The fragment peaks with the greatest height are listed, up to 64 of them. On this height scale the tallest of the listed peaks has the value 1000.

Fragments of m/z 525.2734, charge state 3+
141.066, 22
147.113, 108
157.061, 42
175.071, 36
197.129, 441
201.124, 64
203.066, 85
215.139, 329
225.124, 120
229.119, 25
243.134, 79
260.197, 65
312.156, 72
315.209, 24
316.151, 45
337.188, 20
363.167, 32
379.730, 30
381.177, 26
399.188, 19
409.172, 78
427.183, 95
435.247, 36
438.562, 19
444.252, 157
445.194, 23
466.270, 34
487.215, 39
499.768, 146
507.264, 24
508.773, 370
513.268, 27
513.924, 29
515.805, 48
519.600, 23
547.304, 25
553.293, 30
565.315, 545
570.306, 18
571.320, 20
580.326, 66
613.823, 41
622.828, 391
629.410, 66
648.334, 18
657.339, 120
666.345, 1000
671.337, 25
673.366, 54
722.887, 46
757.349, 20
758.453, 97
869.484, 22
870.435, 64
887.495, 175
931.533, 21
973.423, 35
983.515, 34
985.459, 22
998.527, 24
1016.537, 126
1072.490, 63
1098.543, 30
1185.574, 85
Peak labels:
147.11  y1
260.20  y2
629.41  y5
315.21  y5(2+)
758.45  y6
379.73  y6(2+)
887.50  y7
444.25  y7(2+)
1016.54  y8
508.77  y8(2+)
565.32  y9(2+)
622.83  y10(2+)
666.35  y11(2+)
722.89  y12(2+)
243.13  b2
445.19  b4
869.48  y7-H2O
435.25  y7-H2O(2+)
998.53  y8-H2O
499.77  y8-H2O(2+)
613.82  y10-H2O(2+)
657.34  y11-H2O(2+)
225.12  b2-H2O
312.16  b3-H2O
427.18  b4-H2O
215.14  a2
519.60  parent-NH3(3+)
175.07  internal SD-CO
201.12  internal LS
203.07  internal SD
229.12  internal DL
316.15  internal LSD
Candidate sequences:
* ELSDLEEENRVLK (99%)
Molecular formula: C66H112N18O26 | Theoretical neutral mass: 1572.7995 Da | Intensity explained: 75% | Species: Homo sapiens | Measured neutral mass: 1572.798 Da | Residues the ladder does not order: N9-V11

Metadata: The study's record names Homo sapiens and Mus musculus. Sample conditions: genotype: JMJD5 catalytically dead mutant. The digesting enzyme was trypsin. Instrument and fragmentation method: Orbitrap Fusion Lumos, HCD.